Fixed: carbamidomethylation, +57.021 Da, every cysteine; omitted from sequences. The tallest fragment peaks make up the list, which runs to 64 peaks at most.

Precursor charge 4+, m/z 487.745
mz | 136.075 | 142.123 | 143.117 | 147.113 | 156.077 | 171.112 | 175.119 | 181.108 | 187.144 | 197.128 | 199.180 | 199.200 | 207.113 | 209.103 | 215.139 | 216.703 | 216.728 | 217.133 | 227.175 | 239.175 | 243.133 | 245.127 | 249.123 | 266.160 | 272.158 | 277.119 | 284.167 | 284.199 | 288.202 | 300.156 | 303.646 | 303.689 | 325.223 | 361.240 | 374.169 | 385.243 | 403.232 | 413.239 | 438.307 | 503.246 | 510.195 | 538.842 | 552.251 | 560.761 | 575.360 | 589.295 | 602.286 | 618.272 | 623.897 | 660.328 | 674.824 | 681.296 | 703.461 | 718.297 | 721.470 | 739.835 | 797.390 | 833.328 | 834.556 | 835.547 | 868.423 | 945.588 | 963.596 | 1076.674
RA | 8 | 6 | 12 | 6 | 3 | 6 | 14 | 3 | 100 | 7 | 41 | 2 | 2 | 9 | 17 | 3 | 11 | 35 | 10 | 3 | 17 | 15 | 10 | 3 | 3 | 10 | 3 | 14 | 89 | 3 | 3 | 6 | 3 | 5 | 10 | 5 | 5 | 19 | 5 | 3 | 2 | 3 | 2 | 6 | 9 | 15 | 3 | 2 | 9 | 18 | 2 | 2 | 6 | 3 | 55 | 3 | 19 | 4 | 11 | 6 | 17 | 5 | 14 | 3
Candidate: LLPFELDN[Deamidated]HAHAGEDIR (high)
Modifications: deamidation on N8; Theoretical neutral mass: 1946.9486 Da; Share of listed intensity explained: 34%; Cleavages seen: 12 of 16; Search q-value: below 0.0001; Organism: Streptococcus mutans; Observed mass: 1946.951 Da
Identified fragments:
  175.12 y1+
  288.20 y2+
  403.23 y3+
  589.30 y5+
  660.33 y6+
  797.39 y7+
  868.42 y8+
  503.25 y9++
  560.76 y10++
  374.17 y10+++
  618.27 y11++
  674.82 y12++
  227.18 b2+
  552.25 y10-NH3++
  199.18 a2+

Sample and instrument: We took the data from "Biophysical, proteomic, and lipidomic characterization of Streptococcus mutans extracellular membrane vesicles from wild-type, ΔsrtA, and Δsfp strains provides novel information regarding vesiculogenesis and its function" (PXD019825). Source organism: Streptococcus mutans serotype C. enzyme=trypsin. Data acquired on Q Exactive HF.